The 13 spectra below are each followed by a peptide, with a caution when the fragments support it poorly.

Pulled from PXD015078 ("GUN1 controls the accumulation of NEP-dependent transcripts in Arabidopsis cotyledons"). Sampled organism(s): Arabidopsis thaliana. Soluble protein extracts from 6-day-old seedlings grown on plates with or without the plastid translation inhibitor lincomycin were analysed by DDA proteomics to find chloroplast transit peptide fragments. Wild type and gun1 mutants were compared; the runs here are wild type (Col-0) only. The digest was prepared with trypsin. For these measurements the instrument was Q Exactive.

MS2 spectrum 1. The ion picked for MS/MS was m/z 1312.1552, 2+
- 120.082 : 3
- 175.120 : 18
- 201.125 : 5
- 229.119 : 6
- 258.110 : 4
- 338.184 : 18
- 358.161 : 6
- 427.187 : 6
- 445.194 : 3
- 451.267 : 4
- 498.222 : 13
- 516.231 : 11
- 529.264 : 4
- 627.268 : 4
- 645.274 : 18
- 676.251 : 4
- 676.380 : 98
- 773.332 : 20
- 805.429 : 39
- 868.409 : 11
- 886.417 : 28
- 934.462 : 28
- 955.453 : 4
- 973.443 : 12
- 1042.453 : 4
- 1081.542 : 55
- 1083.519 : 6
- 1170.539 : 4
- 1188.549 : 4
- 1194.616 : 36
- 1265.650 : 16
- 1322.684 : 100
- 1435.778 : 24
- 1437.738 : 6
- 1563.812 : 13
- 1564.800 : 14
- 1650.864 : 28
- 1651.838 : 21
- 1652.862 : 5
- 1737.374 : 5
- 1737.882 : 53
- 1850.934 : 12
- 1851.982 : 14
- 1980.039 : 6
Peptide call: DLESAEQLSSQIGALFEEPQIYR
Estimated confidence: 0.99
Calculated monoisotopic mass: 2622.2813 Da
Marked peaks: 175.12 -> y(1) | 338.18 -> y(2) | 451.27 -> y(3) | 676.38 -> y(5) | 805.43 -> y(6) | 934.46 -> y(7) | 1081.54 -> y(8) | 1194.62 -> y(9) | 1265.65 -> y(10) | 1322.68 -> y(11) | 1435.78 -> y(12) | 1563.81 -> y(13) | 1650.86 -> y(14) | 1737.88 -> y(15) | 1850.93 -> y(16) | 229.12 -> b(2) | 358.16 -> b(3) | 445.19 -> b(4) | 516.23 -> b(5) | 645.27 -> b(6) | 773.33 -> b(7) | 886.42 -> b(8) | 973.44 -> b(9) | 1188.55 -> b(11) | 427.19 -> b(4)-H2O | 498.22 -> b(5)-H2O | 627.27 -> b(6)-H2O | 868.41 -> b(8)-H2O | 955.45 -> b(9)-H2O | 1042.45 -> b(10)-H2O | 1170.54 -> b(11)-H2O | 201.13 -> a(2) | 258.11 -> internal EQ | 120.08 -> F immonium

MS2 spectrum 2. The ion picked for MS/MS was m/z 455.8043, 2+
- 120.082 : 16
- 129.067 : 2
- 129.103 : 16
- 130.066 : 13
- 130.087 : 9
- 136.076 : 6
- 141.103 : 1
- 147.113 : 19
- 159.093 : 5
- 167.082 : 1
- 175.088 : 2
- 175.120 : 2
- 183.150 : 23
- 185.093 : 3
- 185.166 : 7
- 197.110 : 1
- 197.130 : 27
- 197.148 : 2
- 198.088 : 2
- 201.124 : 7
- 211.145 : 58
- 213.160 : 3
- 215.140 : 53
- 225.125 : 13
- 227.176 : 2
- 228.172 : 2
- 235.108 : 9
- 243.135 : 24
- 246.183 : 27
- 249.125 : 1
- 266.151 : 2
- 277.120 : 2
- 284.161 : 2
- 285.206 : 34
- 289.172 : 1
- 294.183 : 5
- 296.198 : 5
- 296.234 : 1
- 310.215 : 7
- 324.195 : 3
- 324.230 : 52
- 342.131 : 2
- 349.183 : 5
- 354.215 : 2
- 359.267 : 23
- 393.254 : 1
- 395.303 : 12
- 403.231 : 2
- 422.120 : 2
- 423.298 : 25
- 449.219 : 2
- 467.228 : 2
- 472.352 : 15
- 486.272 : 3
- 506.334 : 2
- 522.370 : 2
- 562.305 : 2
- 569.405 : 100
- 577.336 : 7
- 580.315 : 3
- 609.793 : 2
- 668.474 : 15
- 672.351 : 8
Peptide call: ELVPLIVK
Estimated confidence: 0.99
Calculated monoisotopic mass: 909.5899 Da
From protein: GDSL esterase/lipase At1g28670 (At1g28670, Q38894)
Protein's organism: Arabidopsis thaliana
Marked peaks: 147.11 -> y(1) | 246.18 -> y(2) | 359.27 -> y(3) | 472.35 -> y(4) | 569.41 -> y(5) | 285.21 -> y(5)++ | 668.47 -> y(6) | 243.14 -> b(2) | 129.10 -> y(1)-H2O | 130.09 -> y(1)-NH3 | 228.17 -> y(2)-H2O | 225.13 -> b(2)-H2O | 324.20 -> b(3)-H2O | 215.14 -> a(2) | 183.15 -> internal PL-CO | 185.17 -> internal LV-CO | 197.13 -> internal VP | 211.15 -> internal PL | 213.16 -> internal LV | 227.18 -> internal LI | 310.22 -> internal LVP | 324.23 -> internal PLI | 423.30 -> internal LVPL

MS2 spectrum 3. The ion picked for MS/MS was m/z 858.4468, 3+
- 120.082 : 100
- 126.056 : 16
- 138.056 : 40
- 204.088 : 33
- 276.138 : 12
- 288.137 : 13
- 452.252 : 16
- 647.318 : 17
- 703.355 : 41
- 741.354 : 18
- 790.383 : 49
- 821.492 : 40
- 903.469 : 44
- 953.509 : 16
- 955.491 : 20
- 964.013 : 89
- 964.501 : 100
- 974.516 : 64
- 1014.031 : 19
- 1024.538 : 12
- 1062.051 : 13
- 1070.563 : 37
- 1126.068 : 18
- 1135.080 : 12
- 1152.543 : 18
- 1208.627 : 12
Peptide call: ASFQNVGLDRPSDLVALSGGHTFGK
Estimated confidence: 0.90
Calculated monoisotopic mass: 2572.3034 Da
Marked peaks: 452.25 -> y(4) | 703.36 -> y(7) | 790.38 -> y(8) | 903.47 -> y(9) | 974.52 -> y(10) | 964.01 -> y(19)++ | 1070.56 -> y(21)++ | 647.32 -> b(6) | 964.50 -> b(19)++ | 1062.05 -> y(21)-NH3++ | 1126.07 -> y(22)-NH3++ | 288.14 -> b(3)-H2O | 955.49 -> b(19)-H2O++ | 120.08 -> F immonium

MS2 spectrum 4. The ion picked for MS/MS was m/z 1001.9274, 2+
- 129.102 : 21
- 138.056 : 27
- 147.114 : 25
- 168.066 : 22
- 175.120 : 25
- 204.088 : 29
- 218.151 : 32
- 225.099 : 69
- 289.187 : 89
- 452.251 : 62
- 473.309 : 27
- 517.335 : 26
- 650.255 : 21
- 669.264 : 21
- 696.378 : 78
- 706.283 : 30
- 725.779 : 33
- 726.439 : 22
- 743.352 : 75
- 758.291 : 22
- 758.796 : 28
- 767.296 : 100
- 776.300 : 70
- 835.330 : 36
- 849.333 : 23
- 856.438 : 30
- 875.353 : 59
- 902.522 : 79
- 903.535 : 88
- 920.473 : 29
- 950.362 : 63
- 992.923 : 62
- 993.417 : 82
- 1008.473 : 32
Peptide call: HSQSHEEDQEENTYAAK
Estimated confidence: 0.99
Calculated monoisotopic mass: 2001.8300 Da
Marked peaks: 147.11 -> y(1) | 218.15 -> y(2) | 289.19 -> y(3) | 452.25 -> y(4) | 225.10 -> b(2) | 706.28 -> b(6) | 835.33 -> b(7) | 950.36 -> b(8) | 725.78 -> b(12)++ | 776.30 -> b(13)++ | 129.10 -> y(1)-H2O | 767.30 -> b(13)-H2O++ | 849.33 -> b(14)-NH3++ | 992.92 -> precursor-H2O++ | 993.42 -> precursor-NH3++

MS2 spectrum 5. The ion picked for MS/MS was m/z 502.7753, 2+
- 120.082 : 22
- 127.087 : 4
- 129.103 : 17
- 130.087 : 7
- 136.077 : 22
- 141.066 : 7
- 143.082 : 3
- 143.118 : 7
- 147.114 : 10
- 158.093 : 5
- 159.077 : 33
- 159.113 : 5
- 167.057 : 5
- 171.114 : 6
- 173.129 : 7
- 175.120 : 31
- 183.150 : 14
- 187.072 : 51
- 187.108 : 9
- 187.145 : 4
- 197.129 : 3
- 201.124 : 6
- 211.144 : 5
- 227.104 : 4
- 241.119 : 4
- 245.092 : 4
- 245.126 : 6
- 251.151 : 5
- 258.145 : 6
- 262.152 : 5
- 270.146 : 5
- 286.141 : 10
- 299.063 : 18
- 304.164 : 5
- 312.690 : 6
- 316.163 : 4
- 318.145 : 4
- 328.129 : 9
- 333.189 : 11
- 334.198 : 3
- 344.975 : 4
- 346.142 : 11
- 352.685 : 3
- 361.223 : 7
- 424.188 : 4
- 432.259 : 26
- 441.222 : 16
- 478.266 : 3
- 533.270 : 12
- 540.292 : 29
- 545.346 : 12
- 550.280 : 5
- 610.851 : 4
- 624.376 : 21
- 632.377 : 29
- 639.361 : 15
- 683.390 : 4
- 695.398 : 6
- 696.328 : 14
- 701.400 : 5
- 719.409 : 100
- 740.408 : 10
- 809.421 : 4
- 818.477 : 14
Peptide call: DAVSSIVASR
Estimated confidence: 0.99
Calculated monoisotopic mass: 1003.5298 Da
Marked peaks: 175.12 -> y(1) | 262.15 -> y(2) | 333.19 -> y(3) | 432.26 -> y(4) | 545.35 -> y(5) | 632.38 -> y(6) | 719.41 -> y(7) | 818.48 -> y(8) | 187.07 -> b(2) | 286.14 -> b(3) | 158.09 -> y(1)-NH3 | 245.13 -> y(2)-NH3 | 316.16 -> y(3)-NH3 | 701.40 -> y(7)-H2O | 159.08 -> a(2) | 258.15 -> a(3) | 143.12 -> internal AV-CO | 159.11 -> internal VS-CO | 171.11 -> internal AV | 173.13 -> internal SI-CO | 187.11 -> internal VS | 201.12 -> internal SI

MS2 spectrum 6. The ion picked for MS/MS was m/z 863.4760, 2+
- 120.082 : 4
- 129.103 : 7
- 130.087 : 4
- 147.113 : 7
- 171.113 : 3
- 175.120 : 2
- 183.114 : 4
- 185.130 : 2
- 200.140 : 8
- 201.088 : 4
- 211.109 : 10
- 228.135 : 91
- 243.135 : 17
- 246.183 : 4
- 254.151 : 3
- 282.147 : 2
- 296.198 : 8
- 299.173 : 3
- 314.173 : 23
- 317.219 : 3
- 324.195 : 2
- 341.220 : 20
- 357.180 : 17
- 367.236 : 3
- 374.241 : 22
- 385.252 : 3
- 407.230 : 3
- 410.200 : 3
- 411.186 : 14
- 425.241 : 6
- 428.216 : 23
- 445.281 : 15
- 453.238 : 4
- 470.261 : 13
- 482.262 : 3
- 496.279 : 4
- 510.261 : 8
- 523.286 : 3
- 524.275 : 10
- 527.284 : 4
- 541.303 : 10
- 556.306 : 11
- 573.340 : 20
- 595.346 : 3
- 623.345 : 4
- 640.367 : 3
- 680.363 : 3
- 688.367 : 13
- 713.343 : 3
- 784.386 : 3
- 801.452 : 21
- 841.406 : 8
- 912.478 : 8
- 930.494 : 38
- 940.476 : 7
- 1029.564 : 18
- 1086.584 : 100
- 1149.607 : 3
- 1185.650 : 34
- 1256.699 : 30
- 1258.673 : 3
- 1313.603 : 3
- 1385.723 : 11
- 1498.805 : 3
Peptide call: LNLEAVGVELDQAGAVK
Estimated confidence: 0.99
Calculated monoisotopic mass: 1724.9309 Da
Marked peaks: 147.11 -> y(1) | 246.18 -> y(2) | 317.22 -> y(3) | 374.24 -> y(4) | 445.28 -> y(5) | 573.34 -> y(6) | 688.37 -> y(7) | 801.45 -> y(8) | 930.49 -> y(9) | 1029.56 -> y(10) | 1086.58 -> y(11) | 1185.65 -> y(12) | 1256.70 -> y(13) | 1385.72 -> y(14) | 1498.81 -> y(15) | 228.14 -> b(2) | 341.22 -> b(3) | 470.26 -> b(4) | 541.30 -> b(5) | 640.37 -> b(6) | 129.10 -> y(1)-H2O | 130.09 -> y(1)-NH3 | 556.31 -> y(6)-NH3 | 912.48 -> y(9)-H2O | 211.11 -> b(2)-NH3 | 324.20 -> b(3)-NH3 | 453.24 -> b(4)-NH3 | 523.29 -> b(5)-H2O | 524.28 -> b(5)-NH3 | 623.35 -> b(6)-NH3 | 680.36 -> b(7)-NH3 | 200.14 -> a(2) | 171.11 -> internal AV | 201.09 -> internal EA | 243.14 -> internal LE | 299.17 -> internal AGAV | 314.17 -> internal LEA | 357.18 -> internal NLE | 428.22 -> internal NLEA

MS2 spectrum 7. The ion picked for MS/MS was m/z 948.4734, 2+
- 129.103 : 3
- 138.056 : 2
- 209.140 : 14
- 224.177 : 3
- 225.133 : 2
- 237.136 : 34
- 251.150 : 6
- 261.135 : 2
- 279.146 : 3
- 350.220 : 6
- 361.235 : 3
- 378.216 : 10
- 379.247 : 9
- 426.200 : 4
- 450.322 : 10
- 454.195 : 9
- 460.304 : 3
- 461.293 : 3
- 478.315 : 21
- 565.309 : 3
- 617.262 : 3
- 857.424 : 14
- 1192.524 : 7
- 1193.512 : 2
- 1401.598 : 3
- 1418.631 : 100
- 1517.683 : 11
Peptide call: KIHVPEGYDYELYNR
Estimated confidence: 0.90
Calculated monoisotopic mass: 1894.9214 Da
From protein: UDP-arabinopyranose mutase 2 (RGP2, Q9LFW1)
Protein's organism: Arabidopsis thaliana
Marked peaks: 565.31 -> y(4) | 857.42 -> y(6) | 1192.52 -> y(9) | 1418.63 -> y(11) | 1517.68 -> y(12) | 379.25 -> b(3) | 478.32 -> b(4) | 1401.60 -> y(11)-NH3 | 224.18 -> b(2)-H2O | 361.24 -> b(3)-H2O | 460.30 -> b(4)-H2O | 461.29 -> b(4)-NH3 | 450.32 -> a(4) | 209.14 -> internal HV-CO | 237.14 -> internal HV | 251.15 -> internal IH | 350.22 -> internal IHV

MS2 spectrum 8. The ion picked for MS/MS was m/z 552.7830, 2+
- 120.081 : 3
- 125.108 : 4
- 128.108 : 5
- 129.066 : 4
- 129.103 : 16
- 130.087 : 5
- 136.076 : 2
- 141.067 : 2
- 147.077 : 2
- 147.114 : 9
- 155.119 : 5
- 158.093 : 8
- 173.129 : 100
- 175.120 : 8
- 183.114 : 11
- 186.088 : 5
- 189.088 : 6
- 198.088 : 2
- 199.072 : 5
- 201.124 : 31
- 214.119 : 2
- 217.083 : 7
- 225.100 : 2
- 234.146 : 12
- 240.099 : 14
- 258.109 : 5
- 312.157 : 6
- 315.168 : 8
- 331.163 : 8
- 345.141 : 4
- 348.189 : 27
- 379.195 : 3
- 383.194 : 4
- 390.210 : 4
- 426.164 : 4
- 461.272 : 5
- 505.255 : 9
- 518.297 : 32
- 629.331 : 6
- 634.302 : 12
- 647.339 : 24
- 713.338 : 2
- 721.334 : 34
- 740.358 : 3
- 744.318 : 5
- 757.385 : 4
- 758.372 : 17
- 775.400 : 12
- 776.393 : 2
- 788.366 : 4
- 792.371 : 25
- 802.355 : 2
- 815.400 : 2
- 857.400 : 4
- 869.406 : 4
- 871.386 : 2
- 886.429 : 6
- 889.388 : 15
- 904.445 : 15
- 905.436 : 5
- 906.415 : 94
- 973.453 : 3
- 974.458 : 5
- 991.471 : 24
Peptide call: LSEQEGINSK
Estimated confidence: 0.99
Calculated monoisotopic mass: 1103.5459 Da
Marked peaks: 147.11 -> y(1) | 234.15 -> y(2) | 348.19 -> y(3) | 461.27 -> y(4) | 518.30 -> y(5) | 647.34 -> y(6) | 775.40 -> y(7) | 904.45 -> y(8) | 991.47 -> y(9) | 201.12 -> b(2) | 757.39 -> b(7) | 129.10 -> y(1)-H2O | 130.09 -> y(1)-NH3 | 331.16 -> y(3)-NH3 | 629.33 -> y(6)-H2O | 315.17 -> y(6)-H2O++ | 758.37 -> y(7)-NH3 | 379.20 -> y(7)-H2O++ | 886.43 -> y(8)-H2O | 973.45 -> y(9)-H2O | 974.46 -> y(9)-NH3 | 183.11 -> b(2)-H2O | 312.16 -> b(3)-H2O | 740.36 -> b(7)-NH3 | 173.13 -> a(2) | 189.09 -> internal SE-CO | 199.07 -> internal SE-H2O | 217.08 -> internal SE | 240.10 -> internal EQ-H2O | 258.11 -> internal EQ | 345.14 -> internal SEQ

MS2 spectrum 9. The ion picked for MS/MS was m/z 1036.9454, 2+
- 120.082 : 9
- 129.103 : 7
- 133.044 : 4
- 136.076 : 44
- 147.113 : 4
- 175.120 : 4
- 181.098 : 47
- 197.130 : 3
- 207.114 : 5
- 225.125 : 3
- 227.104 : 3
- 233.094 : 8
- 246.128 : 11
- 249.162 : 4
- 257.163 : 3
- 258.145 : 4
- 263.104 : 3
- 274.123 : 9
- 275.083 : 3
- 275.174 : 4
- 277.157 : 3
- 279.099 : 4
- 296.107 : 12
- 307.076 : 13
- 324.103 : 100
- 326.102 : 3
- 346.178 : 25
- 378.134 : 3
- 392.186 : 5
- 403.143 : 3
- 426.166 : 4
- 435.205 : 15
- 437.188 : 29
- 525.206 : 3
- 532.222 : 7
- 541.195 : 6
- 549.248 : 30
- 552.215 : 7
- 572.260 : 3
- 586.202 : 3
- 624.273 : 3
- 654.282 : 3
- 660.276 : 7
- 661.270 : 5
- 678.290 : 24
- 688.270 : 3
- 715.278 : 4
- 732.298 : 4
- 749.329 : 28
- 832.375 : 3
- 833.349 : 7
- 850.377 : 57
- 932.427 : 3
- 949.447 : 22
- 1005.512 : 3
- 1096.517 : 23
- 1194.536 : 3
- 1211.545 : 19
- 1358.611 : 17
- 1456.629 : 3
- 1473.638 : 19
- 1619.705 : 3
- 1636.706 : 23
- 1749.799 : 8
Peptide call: YC(cam)IYDFDFVTAENC(cam)QK
Estimated confidence: 0.99
Calculated monoisotopic mass: 2071.8656 Da
Marked peaks: 147.11 -> y(1) | 275.17 -> y(2) | 435.21 -> y(3) | 549.25 -> y(4) | 678.29 -> y(5) | 749.33 -> y(6) | 850.38 -> y(7) | 949.45 -> y(8) | 1096.52 -> y(9) | 1211.55 -> y(10) | 1358.61 -> y(11) | 1473.64 -> y(12) | 1636.71 -> y(13) | 1749.80 -> y(14) | 324.10 -> b(2) | 437.19 -> b(3) | 715.28 -> b(5) | 129.10 -> y(1)-H2O | 257.16 -> y(2)-H2O | 258.15 -> y(2)-NH3 | 532.22 -> y(4)-NH3 | 660.28 -> y(5)-H2O | 661.27 -> y(5)-NH3 | 732.30 -> y(6)-NH3 | 833.35 -> y(7)-NH3 | 932.43 -> y(8)-NH3 | 296.11 -> a(2) | 246.13 -> internal C(cam)I-CO | 249.16 -> internal IY-CO | 263.10 -> internal DF | 274.12 -> internal C(cam)I | 275.08 -> internal NC(cam) | 277.16 -> internal IY | 279.10 -> internal YD | 378.13 -> internal DFD | 392.19 -> internal IYD | 403.14 -> internal NC(cam)Q | 426.17 -> internal YDF | 541.20 -> internal YDFD | 552.22 -> internal C(cam)IYD | 120.08 -> F immonium | 133.04 -> C(cam) immonium | 136.08 -> Y immonium

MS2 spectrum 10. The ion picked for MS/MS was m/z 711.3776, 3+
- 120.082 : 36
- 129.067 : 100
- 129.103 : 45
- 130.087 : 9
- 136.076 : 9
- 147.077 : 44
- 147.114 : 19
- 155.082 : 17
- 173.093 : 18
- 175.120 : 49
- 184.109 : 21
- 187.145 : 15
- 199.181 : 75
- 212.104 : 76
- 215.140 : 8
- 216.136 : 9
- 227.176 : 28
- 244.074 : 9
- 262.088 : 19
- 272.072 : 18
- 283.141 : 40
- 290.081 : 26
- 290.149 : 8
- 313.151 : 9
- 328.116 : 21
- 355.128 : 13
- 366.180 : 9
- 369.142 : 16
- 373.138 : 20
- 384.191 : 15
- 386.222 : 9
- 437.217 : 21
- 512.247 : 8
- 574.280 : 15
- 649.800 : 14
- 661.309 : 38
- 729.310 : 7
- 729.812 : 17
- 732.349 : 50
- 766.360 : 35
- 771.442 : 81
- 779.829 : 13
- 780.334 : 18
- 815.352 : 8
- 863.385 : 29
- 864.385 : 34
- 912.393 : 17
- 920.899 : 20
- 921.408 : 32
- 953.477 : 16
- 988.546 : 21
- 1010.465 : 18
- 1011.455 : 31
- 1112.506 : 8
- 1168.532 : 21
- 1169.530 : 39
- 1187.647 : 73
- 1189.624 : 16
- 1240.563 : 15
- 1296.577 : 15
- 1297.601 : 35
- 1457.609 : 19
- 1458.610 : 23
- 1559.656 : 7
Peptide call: ILEDQMSKPGYVPNTAQIK
Estimated confidence: 0.60
Marked peaks: 147.11 -> y(1) | 771.44 -> y(7) | 386.22 -> y(7)++ | 1187.65 -> y(11) | 953.48 -> y(17)++ | 227.18 -> b(2) | 129.10 -> y(1)-H2O | 130.09 -> y(1)-NH3 | 199.18 -> a(2) | 136.08 -> Y immonium

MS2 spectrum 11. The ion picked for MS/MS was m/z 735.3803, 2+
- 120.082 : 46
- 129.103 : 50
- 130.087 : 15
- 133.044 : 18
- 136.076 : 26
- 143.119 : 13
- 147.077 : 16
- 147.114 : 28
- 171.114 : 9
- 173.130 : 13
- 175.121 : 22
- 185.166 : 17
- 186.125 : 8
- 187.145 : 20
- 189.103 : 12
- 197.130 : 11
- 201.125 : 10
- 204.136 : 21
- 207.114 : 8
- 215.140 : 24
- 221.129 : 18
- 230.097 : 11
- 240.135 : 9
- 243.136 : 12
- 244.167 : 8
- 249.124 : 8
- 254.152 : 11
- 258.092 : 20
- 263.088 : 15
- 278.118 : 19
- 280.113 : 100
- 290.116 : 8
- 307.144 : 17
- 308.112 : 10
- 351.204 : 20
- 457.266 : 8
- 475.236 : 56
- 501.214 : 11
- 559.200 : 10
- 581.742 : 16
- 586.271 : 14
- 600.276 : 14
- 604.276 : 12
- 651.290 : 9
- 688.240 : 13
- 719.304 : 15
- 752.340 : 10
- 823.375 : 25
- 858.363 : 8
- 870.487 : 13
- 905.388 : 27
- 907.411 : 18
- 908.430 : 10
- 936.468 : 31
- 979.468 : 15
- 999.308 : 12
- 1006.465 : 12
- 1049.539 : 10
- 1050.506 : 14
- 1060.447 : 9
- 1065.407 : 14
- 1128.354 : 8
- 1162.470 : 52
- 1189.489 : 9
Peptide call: YAEHVSYGVIFGK
Estimated confidence: 0.99
Calculated monoisotopic mass: 1468.7351 Da
Marked peaks: 147.11 -> y(1) | 204.14 -> y(2) | 351.20 -> y(3) | 870.49 -> y(8) | 501.21 -> b(4) | 600.28 -> b(5) | 907.41 -> b(8) | 1006.47 -> b(9) | 129.10 -> y(1)-H2O | 130.09 -> y(1)-NH3 | 186.13 -> y(2)-H2O | 207.11 -> a(2) | 120.08 -> F immonium | 136.08 -> Y immonium

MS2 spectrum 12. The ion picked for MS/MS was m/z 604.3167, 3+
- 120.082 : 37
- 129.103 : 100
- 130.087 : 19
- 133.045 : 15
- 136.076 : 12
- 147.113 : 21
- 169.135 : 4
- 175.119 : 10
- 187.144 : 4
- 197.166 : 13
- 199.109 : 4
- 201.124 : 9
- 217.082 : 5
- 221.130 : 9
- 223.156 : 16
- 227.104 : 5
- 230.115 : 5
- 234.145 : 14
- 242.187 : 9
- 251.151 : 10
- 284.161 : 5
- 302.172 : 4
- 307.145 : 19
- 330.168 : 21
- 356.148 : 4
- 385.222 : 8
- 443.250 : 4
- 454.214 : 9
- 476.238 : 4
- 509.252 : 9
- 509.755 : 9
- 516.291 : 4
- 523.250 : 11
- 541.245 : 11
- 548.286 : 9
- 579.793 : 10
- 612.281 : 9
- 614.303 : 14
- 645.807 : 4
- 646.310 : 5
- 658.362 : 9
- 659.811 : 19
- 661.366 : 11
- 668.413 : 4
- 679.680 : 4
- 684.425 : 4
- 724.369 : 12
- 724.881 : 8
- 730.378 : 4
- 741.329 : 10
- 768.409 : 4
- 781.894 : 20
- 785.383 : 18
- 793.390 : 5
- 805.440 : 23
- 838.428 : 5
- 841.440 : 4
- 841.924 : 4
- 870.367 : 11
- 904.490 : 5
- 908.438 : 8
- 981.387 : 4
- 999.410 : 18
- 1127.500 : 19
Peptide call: KITDIIKEEEASFC(cam)K
Estimated confidence: 0.99
Calculated monoisotopic mass: 1809.9183 Da
Marked peaks: 147.11 -> y(1) | 307.15 -> y(2) | 454.21 -> y(3) | 541.25 -> y(4) | 612.28 -> y(5) | 741.33 -> y(6) | 870.37 -> y(7) | 999.41 -> y(8) | 1127.50 -> y(9) | 785.38 -> y(13)++ | 841.92 -> y(14)++ | 242.19 -> b(2) | 684.43 -> b(6) | 129.10 -> y(1)-H2O | 130.09 -> y(1)-NH3 | 981.39 -> y(8)-H2O | 330.17 -> internal ITD | 443.25 -> internal ITDI | 120.08 -> F immonium | 133.05 -> C(cam) immonium

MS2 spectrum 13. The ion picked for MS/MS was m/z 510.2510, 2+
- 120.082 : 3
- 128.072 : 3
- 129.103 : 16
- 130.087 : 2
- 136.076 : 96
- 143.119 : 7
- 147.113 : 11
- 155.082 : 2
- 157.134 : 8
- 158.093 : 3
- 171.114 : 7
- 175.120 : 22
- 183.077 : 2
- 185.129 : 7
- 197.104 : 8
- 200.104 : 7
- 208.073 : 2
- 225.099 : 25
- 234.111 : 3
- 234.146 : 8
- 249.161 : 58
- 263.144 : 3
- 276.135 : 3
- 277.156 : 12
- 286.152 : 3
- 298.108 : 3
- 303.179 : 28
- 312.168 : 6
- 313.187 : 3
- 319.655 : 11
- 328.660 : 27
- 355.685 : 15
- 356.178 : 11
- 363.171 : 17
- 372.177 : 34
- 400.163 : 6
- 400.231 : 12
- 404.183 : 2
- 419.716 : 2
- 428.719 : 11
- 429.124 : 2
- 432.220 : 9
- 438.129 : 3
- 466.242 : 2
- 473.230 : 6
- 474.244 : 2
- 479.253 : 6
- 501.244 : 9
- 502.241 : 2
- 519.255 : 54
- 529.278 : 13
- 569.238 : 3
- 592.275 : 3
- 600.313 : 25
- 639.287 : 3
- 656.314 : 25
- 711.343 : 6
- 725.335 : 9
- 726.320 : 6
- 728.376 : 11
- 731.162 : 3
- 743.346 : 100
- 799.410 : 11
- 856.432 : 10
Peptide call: YLSHSEQR
Estimated confidence: 0.99
Calculated monoisotopic mass: 1018.4832 Da
From protein: Cyanate hydratase (CYN, O22683)
Protein's organism: Arabidopsis thaliana
Marked peaks: 175.12 -> y(1) | 303.18 -> y(2) | 432.22 -> y(3) | 519.26 -> y(4) | 656.31 -> y(5) | 328.66 -> y(5)++ | 743.35 -> y(6) | 372.18 -> y(6)++ | 856.43 -> y(7) | 428.72 -> y(7)++ | 277.16 -> b(2) | 501.24 -> b(4) | 158.09 -> y(1)-NH3 | 286.15 -> y(2)-NH3 | 639.29 -> y(5)-NH3 | 319.66 -> y(5)-H2O++ | 725.34 -> y(6)-H2O | 726.32 -> y(6)-NH3 | 363.17 -> y(6)-H2O++ | 419.72 -> y(7)-H2O++ | 249.16 -> a(2) | 197.10 -> internal SH-CO | 225.10 -> internal SH | 136.08 -> Y immonium